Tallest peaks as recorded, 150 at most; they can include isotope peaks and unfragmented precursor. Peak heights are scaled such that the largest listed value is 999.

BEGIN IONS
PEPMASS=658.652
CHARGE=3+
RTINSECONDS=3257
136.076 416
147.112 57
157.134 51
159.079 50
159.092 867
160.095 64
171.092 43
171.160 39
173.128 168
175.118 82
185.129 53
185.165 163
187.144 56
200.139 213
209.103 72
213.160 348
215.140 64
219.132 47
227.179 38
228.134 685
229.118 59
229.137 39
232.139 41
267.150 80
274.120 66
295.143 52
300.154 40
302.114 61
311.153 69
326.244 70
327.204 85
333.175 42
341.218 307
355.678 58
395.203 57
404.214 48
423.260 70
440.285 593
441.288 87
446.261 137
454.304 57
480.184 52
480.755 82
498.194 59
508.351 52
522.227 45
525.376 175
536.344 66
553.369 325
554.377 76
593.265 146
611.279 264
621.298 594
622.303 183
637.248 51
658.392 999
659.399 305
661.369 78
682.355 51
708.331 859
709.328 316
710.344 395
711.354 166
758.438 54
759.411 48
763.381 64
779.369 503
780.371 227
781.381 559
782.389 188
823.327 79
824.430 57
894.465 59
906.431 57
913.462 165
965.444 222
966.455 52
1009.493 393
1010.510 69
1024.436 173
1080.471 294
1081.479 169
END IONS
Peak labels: immonium W = 159.09; y6+ = 708.33; y5+ = 621.30; b8+ = 781.38; y7+ = 779.37; immonium Y = 136.08; b7+ = 710.34; b10+ = 1009.49; internal IV = 213.16; y6+ isotope = 709.33; y9+ = 1080.47; b6+ = 611.28; y7+ isotope = 780.37; y8+ = 965.44; b8+ isotope = 782.39; y5+ isotope = 622.30; y9+ isotope = 1081.48; b7+ isotope = 711.35; internal IV-CO = 185.17; b6-H2O+ = 593.27; y1+ = 175.12; b2+ = 209.10; y5++ = 311.15; internal DW-CO = 274.12; immonium W isotope = 160.10; internal DW = 302.11; internal ID = 229.12; b5+ = 498.19; b9+ = 894.47; b7++ = 355.68; y3+ = 395.20; internal AI = 185.13; b5-H2O+ = 480.18; y8+ isotope = 966.46; internal AI-CO = 157.13; y2+ = 232.14; internal AID = 300.15
Ranked matches:
1. AHDSSIVAIDWASPEYGR, probability 0.99
Mods: none; Formula: C87H128N24O29; Matched intensity: 57%; Source protein: Nucleoporin SEH1 (SEH1, P53011); Stretches of unproven order: A1-H2, D3-S5, P14-E15

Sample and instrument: Sample source (organism): Saccharomyces cerevisiae. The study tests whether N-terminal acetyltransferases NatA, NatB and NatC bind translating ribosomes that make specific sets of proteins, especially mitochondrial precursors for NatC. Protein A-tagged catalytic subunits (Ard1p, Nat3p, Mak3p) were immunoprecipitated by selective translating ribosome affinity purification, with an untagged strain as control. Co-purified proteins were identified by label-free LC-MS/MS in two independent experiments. Conditions of this sample: strain: BY4741; material: cells; genotype: NAT3-protein A tagged; treatment: bait Nat3p (NatB); extract: IgG affinity purification of translating ribosomes (sel-TRAP). The proteins were cleaved with trypsin. Mass spectrometer: Q Exactive. Fragmentation method: HCD.